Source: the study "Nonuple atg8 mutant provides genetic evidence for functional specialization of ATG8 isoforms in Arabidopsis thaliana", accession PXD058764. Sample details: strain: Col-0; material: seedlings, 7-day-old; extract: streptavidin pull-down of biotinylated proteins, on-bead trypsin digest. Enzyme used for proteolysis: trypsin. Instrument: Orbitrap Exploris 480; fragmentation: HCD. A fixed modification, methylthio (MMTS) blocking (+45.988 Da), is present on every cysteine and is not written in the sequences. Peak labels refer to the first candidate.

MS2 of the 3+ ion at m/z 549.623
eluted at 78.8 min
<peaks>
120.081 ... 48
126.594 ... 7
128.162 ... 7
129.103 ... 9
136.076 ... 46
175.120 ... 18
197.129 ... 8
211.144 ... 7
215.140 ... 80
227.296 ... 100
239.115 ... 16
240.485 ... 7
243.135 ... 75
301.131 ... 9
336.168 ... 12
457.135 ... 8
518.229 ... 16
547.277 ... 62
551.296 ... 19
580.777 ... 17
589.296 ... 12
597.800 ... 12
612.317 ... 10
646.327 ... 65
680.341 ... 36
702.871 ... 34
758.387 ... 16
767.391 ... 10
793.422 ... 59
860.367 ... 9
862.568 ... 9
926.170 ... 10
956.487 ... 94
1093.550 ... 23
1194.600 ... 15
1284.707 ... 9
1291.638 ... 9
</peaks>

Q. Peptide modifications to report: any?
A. None to report.

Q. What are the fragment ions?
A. y7 = 956.487; a2 = 215.140; b2 = 243.135; y10++ = 646.327; y8++ = 547.277; y6 = 793.422; Imm-Y = 136.076; y5 = 680.341; y11++ = 702.871; y8 = 1093.550; y4 = 551.296; y1 = 175.120; internal TH = 239.115; y12-H2O++ = 758.387; y9 = 1194.600; internal PTH = 336.168; y9++ = 597.800; y12++ = 767.391; internal PTHYL = 612.317; y10 = 1291.638; internal HY = 301.131; internal LP = 211.144

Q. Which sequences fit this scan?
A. IELPTHYLEVNYR
Conf.: 99%

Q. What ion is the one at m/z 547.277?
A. m/z 547.277 is y8++: the last 8 residues (HYLEVNYR), charge 2+.

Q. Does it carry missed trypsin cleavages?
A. Missed cleavages: none.

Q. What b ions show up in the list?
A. b2.

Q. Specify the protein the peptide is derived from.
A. Small ribosomal subunit protein uS4m (RPS4, Q31708), residues 312 to 324.